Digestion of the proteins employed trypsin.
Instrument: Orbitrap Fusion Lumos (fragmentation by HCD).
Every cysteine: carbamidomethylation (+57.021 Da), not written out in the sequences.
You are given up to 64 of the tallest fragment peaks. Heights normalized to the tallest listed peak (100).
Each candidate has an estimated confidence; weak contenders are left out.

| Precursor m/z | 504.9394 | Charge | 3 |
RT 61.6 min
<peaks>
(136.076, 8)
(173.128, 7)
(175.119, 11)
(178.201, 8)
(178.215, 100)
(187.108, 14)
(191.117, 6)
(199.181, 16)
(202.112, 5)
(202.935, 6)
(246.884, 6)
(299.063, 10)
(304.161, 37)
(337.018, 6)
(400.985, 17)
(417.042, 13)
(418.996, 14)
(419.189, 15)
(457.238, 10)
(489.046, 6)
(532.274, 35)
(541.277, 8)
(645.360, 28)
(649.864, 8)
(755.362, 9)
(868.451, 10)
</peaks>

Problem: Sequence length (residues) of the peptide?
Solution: 12 amino acid residues.

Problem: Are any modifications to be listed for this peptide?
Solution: Yes, the peptide has a diglycine remnant of ubiquitin on K3.

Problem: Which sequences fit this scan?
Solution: DVK[GG]PSNILLDER 0.99

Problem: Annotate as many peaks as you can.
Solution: 175.119 [y1+ +R]; 304.161 [y2+ +E]; 419.189 [y3+ +D]; 532.274 [y4+ +L]; 645.360 [y5+ +L]; 649.864 [y10++]; 457.238 [b3+ +DVK[GG]]; 755.362 [b6+ +PSN]; 868.451 [b7+ +I]; 187.108 [a2+]

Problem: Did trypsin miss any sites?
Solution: None present.

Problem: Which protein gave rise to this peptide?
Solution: Dual specificity mitogen-activated protein kinase kinase 7 (MAP2K7, O14733), residues 243 to 254.

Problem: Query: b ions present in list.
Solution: b3, b6 and b7.

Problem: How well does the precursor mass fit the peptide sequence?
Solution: The theoretical value, m/z 504.9387, yields a relative error of +1.3 ppm.